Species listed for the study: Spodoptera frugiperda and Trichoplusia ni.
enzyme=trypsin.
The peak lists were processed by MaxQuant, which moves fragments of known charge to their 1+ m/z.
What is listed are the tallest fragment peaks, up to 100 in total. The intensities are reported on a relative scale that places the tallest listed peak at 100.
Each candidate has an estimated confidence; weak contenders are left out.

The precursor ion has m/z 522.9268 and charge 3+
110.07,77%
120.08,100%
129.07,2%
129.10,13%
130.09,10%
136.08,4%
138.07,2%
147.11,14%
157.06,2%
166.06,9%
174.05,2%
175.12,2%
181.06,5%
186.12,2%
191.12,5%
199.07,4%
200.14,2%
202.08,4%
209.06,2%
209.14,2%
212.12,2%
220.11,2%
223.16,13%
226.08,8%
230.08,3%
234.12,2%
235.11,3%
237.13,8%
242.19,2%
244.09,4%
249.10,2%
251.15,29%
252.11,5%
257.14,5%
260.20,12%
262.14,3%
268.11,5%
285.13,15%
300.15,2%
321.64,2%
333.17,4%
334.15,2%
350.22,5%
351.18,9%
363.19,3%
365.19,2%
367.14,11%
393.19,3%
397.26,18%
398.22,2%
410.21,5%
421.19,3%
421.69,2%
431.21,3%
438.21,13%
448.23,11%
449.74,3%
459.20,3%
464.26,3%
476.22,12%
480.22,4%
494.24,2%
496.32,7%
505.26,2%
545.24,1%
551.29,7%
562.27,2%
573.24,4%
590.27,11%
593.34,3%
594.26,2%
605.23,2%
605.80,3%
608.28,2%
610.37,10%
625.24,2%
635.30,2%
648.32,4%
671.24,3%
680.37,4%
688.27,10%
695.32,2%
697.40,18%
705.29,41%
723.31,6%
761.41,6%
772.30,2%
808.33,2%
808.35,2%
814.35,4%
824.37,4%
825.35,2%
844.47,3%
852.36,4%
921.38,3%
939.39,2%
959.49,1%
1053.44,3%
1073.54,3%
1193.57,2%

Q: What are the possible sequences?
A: ENLHNDFSNVHLK
Posterior probability: 0.99
Other contenders: n/a

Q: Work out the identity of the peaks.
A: 110.07 is H immonium, 120.08 is F immonium, 129.10 is y1-H2O+, 130.09 is y1-NH3+, 147.11 is y1+, 202.08 is SN internal, 209.14 is VH-CO internal, 223.16 is LH-CO internal, 226.08 is b2-H2O+, 230.08 is ND internal, 235.11 is FS internal, 237.13 is VH internal, 242.19 is y2-H2O+, 244.09 is b2+, 251.15 is LH internal, 252.11 is HN internal, 260.20 is y2+, 350.22 is VHL internal, 351.18 is NVH internal, 365.19 is NLH internal, 367.14 is HND internal, 397.26 is y3+, 438.21 is SNVH internal, 464.26 is NVHL internal, 476.22 is b4-H2O+, 480.22 is LHND internal, 494.24 is b4+, 496.32 is y4+, 590.27 is b5-H2O+, 593.34 is y5-NH3+, 605.80 is y10++, 608.28 is b5+, 610.37 is y5+, 680.37 is y6-NH3+, 697.40 is y6+, 705.29 is b6-H2O+, 723.31 is b6+, 844.47 is y7+, 852.36 is b7-H2O+, 939.39 is b8-H2O+, 959.49 is y8+, 1053.44 is b9-H2O+, 1073.54 is y9+, 1193.57 is y10-NH3+

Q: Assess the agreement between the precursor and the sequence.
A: The calculated value is m/z 522.9268, and the resulting error is -0.1 ppm.

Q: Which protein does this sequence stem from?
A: ribonucleoside-diphosphate reductase (SFRICE_000148, A0A2H1W8N5, Spodoptera frugiperda), residues 8 to 20; number of other genes with the same peptide: 1.